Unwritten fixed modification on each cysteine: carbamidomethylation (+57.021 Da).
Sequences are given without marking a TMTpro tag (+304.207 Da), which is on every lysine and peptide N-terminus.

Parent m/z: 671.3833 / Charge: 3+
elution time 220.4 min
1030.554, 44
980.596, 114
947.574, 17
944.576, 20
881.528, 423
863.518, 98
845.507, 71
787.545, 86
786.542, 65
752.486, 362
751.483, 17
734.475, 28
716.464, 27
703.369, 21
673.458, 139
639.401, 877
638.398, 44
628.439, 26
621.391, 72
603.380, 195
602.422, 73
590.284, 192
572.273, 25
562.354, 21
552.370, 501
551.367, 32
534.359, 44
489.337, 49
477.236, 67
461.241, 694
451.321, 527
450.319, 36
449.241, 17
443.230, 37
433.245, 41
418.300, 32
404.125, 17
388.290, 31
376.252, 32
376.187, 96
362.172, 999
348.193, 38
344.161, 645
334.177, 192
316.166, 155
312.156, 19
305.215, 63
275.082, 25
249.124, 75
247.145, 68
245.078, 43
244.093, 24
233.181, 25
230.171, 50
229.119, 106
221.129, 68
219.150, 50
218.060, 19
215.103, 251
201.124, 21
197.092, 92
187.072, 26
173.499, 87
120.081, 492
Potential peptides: {"ALINM(+15.99)SSLPAQDK": 0.90}
Modifications: oxidation on M5 | Elemental formula: C75[13C]14H152N18[15N]4O27S | Intensity explained: 9% | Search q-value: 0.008 | Protein's organism: Mus musculus
Fragment ions: 305.215 (cleaved tag), 376.252 (b1), 451.321 (y1), 489.337 (b2), 602.422 (b3), 716.464 (b4)

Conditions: The biological material was derived from Mus musculus. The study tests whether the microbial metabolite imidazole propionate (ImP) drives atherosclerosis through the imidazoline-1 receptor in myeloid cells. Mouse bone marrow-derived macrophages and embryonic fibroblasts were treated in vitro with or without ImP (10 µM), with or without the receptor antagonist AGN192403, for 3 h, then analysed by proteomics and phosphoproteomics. Digested with trypsin. Fragmentation was carried out by HCD, with Orbitrap Fusion as the instrument.